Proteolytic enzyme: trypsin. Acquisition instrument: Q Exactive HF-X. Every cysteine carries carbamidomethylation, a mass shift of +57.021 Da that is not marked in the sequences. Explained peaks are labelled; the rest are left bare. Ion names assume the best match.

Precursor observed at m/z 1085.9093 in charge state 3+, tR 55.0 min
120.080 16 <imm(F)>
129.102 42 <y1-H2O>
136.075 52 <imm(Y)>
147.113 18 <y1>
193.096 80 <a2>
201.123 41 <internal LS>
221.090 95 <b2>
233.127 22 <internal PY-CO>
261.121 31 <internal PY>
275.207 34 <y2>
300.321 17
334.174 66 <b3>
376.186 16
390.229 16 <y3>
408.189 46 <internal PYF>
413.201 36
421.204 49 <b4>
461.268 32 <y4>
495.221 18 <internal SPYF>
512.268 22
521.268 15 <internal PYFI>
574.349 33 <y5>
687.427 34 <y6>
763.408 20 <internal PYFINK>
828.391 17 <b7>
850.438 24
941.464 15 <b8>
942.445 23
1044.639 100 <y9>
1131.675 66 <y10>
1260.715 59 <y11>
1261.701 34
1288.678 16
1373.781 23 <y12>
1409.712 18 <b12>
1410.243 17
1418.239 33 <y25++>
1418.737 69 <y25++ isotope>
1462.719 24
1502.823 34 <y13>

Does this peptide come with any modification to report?
Negative.

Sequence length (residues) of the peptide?
Number of residues: 29.

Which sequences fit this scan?
1. GYLSPYFINKPETGSVELESPFILLADKK | 99%

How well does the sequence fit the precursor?
The error is -1.7 ppm, given a calculated m/z of 1085.9111.

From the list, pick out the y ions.
y1, y2, y3, y4, y5, y6, y9, y10, y11, y12, y13 and y25.